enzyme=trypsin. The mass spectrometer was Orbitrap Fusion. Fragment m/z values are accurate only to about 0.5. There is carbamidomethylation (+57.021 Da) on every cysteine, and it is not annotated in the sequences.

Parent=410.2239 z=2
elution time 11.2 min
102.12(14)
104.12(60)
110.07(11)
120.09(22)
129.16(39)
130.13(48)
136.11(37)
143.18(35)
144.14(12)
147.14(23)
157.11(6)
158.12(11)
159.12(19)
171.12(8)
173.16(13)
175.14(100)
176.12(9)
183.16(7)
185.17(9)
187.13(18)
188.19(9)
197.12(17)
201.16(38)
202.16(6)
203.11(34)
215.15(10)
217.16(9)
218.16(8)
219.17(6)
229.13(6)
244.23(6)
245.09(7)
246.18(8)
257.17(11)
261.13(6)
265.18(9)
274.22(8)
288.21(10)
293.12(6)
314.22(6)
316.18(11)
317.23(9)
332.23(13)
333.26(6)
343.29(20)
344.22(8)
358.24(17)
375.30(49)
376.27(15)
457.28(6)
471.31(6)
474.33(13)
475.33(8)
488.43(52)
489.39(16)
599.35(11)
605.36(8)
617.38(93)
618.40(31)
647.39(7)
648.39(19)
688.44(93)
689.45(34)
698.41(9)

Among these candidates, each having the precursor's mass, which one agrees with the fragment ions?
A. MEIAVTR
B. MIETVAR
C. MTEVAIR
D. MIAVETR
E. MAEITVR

Final answer: E, MAEITVR. The b and y ions that match come to 5 for A, 7 for B, 4 for C, 6 for D and 10 for E.

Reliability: 99%
Ion assignments: 157.11 y1-H2O, 158.12 y1-NH3, 175.14 y1 or a2, 185.17 b2-H2O, 203.11 b2, 257.17 y2-NH3, 274.22 y2, 314.22 b3-H2O, 332.23 b3, 358.24 y3-NH3, 375.30 y3, 376.27 y3 13C, 471.31 y4-NH3, 488.43 y4, 489.39 y4 13C, 599.35 y5-H2O, 617.38 y5, 618.40 y5 13C, 688.44 y6, 689.45 y6 13C